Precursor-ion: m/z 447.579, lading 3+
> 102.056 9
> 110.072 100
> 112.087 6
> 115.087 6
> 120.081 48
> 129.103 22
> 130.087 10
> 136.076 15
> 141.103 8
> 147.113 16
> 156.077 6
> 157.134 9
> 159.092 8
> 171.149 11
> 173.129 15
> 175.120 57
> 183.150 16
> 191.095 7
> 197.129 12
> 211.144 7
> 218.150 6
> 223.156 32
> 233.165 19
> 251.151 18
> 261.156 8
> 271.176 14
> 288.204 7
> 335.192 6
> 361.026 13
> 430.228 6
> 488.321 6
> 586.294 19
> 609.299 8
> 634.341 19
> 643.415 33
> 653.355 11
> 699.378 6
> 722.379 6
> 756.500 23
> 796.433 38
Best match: TVLHDSAESLIR, 90%
Elemental formula: C57H97N17O20
Calculated mass: 1339.7096 Da
Share of listed intensity explained: 31%
Residues the ladder does not order: T1-E8, S9-L10
Fragment ions:
* 110.072 = immonium H
* 175.120 = y1
* 173.129 = a2
* 271.176 = y2-NH3
* 102.056 = immonium E
* 288.204 = y2
* 112.087 = immonium R-NH3
* 488.321 = y4

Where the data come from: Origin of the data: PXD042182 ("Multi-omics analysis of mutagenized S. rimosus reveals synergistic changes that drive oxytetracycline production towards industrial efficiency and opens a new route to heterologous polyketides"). The sample was taken from Streptomyces rimosus subsp. rimosus. Protease: trypsin. MS instrument: Q Exactive HF. The peak lists were processed by MaxQuant, which moves fragments of known charge to their 1+ m/z.